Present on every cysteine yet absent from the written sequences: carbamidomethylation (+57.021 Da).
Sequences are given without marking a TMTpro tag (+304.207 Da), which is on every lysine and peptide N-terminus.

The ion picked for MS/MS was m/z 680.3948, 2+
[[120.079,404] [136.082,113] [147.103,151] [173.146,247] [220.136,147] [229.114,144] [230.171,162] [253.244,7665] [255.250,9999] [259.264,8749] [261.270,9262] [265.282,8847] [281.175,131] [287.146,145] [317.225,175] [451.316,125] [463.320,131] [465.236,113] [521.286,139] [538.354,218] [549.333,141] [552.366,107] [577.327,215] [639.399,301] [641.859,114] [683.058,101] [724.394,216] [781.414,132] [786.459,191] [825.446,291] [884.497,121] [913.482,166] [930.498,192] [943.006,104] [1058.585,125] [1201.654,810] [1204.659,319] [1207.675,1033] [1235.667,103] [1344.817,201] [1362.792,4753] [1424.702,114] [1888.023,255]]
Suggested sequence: GSQGFQK 0.90
Chemical formula: C48[13C]14H100N12[15N]4O17
Theoretical neutral mass: 1358.7803 Da
Error: -3.9 ppm
Explained intensity: 2%
Observed mass: 1358.775 Da
Labelled peaks:
* 451.32 = y1+
* 577.33 = b3+
* 781.41 = b5+
* 549.33 = a3+
* 120.08 = F immonium

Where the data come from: Organism of origin: Cricetulus griseus. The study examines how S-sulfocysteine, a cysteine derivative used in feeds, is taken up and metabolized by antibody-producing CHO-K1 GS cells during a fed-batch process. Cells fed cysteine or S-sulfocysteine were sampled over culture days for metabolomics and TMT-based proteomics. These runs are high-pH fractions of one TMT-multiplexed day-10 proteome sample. Experimental condition: run type: fraction series; strain: CHO-K1 GS; material: cells; extract: tryptic peptides, high pH reversed-phase fraction; fraction: fraction 3. The peptides come from proteins digested with trypsin. The measurements were made on timsTOF Pro.